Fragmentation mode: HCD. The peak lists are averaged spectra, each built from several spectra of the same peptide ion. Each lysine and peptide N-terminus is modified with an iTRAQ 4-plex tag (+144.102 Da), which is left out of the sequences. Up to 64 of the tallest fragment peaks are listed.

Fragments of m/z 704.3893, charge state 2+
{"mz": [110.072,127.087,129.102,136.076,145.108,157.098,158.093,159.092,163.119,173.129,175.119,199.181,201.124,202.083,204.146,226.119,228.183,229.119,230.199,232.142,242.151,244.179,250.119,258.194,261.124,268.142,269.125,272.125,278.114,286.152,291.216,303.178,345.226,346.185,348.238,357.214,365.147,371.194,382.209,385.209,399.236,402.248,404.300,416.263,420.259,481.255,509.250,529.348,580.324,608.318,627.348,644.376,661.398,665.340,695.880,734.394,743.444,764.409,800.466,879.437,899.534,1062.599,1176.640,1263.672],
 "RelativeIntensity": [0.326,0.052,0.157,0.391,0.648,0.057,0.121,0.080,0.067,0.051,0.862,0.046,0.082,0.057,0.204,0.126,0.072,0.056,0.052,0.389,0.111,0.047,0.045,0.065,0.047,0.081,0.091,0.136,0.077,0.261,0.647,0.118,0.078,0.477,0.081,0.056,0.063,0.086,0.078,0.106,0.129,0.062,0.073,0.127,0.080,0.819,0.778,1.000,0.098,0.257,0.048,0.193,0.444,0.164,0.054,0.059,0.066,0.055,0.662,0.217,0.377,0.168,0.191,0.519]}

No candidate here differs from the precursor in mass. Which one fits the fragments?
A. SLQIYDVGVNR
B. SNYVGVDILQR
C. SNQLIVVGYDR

Candidate B: SNYVGVDILQR. b and y ion matches: 4 for A, 17 for B and 5 for C.

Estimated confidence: confident, 99%
Fragment ions: 175.119 is y1+, 303.178 is y2+, 416.263 is y3+, 529.348 is y4+, 644.376 is y5+, 743.444 is y6+, 800.466 is y7+, 899.534 is y8+, 1062.599 is y9+, 1176.640 is y10+, 232.142 is b1+, 346.185 is b2+, 509.250 is b3+, 608.318 is b4+, 665.340 is b5+, 764.409 is b6+, 879.437 is b7+, 158.093 is y1-NH3+, 286.152 is y2-NH3+, 399.236 is y3-NH3+, 627.348 is y5-NH3+, 204.146 is a1+, 481.255 is a3+, 580.324 is a4+, 695.880 is precursor-NH3++, 129.102 is internal VG-CO, 157.098 is internal VG, 201.124 is internal DI-CO, 229.119 is internal DI, 242.151 is internal LQ, 250.119 is internal NY-CO, 272.125 is internal GVD, 278.114 is internal NY, 371.194 is internal VGVD, 385.209 is internal GVDI, 136.076 is immonium Y, 145.108 is cleaved tag